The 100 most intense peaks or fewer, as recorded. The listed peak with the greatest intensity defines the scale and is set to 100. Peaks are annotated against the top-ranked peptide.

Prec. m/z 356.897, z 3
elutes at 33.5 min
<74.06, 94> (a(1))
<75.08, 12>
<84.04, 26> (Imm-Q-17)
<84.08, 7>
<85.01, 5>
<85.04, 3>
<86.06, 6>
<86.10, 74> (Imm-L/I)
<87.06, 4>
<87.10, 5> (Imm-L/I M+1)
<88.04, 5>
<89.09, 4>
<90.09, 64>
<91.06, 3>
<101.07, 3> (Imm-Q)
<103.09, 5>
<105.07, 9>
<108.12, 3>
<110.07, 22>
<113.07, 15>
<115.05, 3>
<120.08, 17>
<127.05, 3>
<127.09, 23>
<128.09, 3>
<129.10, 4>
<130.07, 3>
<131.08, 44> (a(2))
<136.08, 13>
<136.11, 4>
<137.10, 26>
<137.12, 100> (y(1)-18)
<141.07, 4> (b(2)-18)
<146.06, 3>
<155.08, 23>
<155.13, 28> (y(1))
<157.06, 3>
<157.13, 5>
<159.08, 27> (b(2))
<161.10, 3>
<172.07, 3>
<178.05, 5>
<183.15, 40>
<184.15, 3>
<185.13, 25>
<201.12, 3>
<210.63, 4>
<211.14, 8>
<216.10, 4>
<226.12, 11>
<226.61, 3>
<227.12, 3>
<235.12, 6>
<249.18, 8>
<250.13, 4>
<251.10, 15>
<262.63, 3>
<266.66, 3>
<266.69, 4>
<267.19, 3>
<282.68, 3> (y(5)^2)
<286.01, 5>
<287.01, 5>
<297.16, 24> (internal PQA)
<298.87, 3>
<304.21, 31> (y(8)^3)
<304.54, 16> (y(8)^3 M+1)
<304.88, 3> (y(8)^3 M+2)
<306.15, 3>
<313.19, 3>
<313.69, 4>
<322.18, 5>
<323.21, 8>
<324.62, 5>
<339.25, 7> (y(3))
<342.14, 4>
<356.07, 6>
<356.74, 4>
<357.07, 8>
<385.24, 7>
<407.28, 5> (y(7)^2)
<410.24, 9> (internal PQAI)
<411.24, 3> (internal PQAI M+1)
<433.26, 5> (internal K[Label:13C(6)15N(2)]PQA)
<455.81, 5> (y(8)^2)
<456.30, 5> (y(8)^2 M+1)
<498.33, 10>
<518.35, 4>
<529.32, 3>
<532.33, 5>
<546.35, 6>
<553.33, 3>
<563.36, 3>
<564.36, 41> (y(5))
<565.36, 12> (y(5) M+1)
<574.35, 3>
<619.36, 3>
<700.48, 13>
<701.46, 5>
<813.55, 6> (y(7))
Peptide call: TGPIK[Label:13C(6)15N(2)]PQAIK[Label:13C(6)15N(2)]
Certainty: 95%
Modified residues: a heavy SILAC label on K5 and a heavy SILAC label on K10; Calculated mass: 1067.6674 Da; Matched intensity: 49%; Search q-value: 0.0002; Source protein: Protein PRRC2C (PRRC2C, Q9Y520); Position in protein: 2881-2890; Organism: Homo sapiens; Residues whose order the peaks leave open: T1-G2, I4-K5, P6-Q7, A8-I9

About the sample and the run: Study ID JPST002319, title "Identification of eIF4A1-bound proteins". Sampled organism(s): Homo sapiens. SILAC labelling (light naive, heavy SBP-eIF4A1); streptavidin pulldown from lysates; pulldowns pooled; LC-MS/MS on Q Exactive. Recorded for this sample: strain: HEK293; material: cells; extract: streptavidin pulldown; silac mix: light naive cells vs heavy SBP-tagged eIF4A1-expressing cells. The proteins underwent trypsin digestion. The data come from Q Exactive.